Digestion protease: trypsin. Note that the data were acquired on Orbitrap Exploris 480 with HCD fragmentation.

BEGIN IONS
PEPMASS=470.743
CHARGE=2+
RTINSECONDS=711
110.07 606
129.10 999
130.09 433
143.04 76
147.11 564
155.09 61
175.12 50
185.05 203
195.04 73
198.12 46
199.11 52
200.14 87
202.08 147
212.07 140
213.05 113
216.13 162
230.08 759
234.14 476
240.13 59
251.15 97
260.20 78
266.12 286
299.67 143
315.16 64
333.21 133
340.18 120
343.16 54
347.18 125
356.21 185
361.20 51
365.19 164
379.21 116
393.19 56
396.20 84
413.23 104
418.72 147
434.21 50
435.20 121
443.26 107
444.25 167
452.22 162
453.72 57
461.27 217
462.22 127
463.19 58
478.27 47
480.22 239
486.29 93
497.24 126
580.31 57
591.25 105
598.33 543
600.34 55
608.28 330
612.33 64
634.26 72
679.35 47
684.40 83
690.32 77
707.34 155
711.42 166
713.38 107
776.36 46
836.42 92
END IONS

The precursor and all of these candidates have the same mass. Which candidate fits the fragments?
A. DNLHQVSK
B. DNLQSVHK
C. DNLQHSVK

A

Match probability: 0.99
Fragment ions: 129.10 y1-18, 230.08 b2, 110.07 imm(H), 147.11 y1, 598.33 y5, 234.14 y2, 130.09 y1-17, 608.28 b5, 266.12 internal HQ, 480.22 b4, 461.27 y4, 356.21 y6^2+, 444.25 y4-17, 711.42 y6, 365.19 internal NLH, 452.22 a4, 216.13 y2-18, 707.34 b6, 202.08 a2, 299.67 y5^2+, 212.07 b2-18, 333.21 y3, 379.21 internal LHQ, 213.05 b2-17, 443.26 y4-18, 591.25 b5-17, 413.23 y7^2+, 251.15 internal LH, 690.32 b6-17, 315.16 a3, 463.19 b4-17, 343.16 b3, 478.27 internal LHQV, 679.35 a6, 776.36 b7-18